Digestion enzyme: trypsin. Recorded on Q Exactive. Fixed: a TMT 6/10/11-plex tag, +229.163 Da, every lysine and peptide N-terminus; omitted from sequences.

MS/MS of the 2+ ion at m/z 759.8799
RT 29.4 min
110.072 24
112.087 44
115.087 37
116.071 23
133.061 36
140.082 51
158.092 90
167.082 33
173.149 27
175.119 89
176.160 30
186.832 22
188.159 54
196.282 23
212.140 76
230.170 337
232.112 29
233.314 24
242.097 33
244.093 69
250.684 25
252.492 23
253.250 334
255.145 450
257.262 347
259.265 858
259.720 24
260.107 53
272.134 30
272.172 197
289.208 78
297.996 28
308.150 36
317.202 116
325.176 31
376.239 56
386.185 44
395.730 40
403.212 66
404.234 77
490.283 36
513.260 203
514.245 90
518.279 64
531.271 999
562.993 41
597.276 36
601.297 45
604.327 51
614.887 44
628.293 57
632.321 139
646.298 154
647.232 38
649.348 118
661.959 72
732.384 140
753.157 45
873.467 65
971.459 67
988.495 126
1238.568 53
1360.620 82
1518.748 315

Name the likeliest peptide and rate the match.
{"SSNNQLDQMPR": "99%"}

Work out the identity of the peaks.
immonium R-NH3 at 112.09, y1-NH3 at 158.09, y1 at 175.12, whole tag at 230.17, int. QM-CO at 232.11, int. DQ at 244.09, y2-NH3 at 255.15, int. QM at 260.11, y2 at 272.17, a1 at 289.21, b1 at 317.20, a2 at 376.24, y3-NH3 at 386.19, y3 at 403.21, b2 at 404.23, a3 at 490.28, y4-H2O at 513.26, y4-NH3 at 514.25, b3 at 518.28, y4 at 531.27, a4 at 604.33, y5-H2O at 628.29, b4 at 632.32, y5 at 646.30, b6 at 873.47, b7-NH3 at 971.46, b7 at 988.50, precursor at 1518.75

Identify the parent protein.
Legumin A2 (LEGA2, P15838, Pisum sativum), residues 170 to 180; the same sequence is also encoded elsewhere (other genes: 4).

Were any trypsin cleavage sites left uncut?
None were missed.